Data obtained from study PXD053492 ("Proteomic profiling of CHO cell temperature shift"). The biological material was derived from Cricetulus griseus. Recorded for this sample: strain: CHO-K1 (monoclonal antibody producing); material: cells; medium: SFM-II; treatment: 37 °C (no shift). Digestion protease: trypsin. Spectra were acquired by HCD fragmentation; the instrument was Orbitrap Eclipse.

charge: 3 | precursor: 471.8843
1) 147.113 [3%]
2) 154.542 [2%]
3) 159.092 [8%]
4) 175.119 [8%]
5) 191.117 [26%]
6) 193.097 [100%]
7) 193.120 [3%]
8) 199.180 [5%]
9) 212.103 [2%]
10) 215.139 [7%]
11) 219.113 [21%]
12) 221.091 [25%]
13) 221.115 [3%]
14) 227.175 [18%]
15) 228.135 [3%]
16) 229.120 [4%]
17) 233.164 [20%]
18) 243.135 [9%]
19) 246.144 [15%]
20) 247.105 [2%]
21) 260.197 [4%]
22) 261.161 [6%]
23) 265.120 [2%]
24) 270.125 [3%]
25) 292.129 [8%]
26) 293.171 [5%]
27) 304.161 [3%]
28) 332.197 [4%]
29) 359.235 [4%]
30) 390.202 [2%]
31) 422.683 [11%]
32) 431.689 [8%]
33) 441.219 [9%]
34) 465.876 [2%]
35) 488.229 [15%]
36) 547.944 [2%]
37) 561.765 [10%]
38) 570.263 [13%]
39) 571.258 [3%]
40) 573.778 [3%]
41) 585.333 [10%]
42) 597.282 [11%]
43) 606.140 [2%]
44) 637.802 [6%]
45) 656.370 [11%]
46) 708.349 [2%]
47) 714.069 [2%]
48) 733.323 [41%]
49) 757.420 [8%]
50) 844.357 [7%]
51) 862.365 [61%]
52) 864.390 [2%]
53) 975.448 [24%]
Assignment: GYAFIEYEHER
Estimated confidence: firm, 99%
Modified residues: none | Formula: C65H88N16O20 | Calculated mass: 1412.6361 Da | Error: -3.5 ppm | Share of listed intensity explained: 77% | Cleavages seen: 9 of 10 | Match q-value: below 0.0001 | Order taken from the database: G1-Y2
Annotation: [(193.10, "a2"), (862.37, "y6"), (733.32, "y5"), (191.12, "int AF-28"), (221.09, "b2"), (975.45, "y7"), (219.11, "int AF"), (233.16, "int FI-28"), (488.23, "y7^2"), (570.26, "y4"), (422.68, "y6-18^2"), (597.28, "y9^2"), (561.77, "y8^2"), (441.22, "y3"), (243.14, "int IE"), (431.69, "y6^2"), (175.12, "y1"), (292.13, "b3"), (844.36, "y6-18"), (215.14, "int IE-28"), (261.16, "int FI"), (332.20, "int AFI"), (221.12, "y3^2"), (304.16, "y2"), (390.20, "int FIE"), (465.88, "parent-18^3")]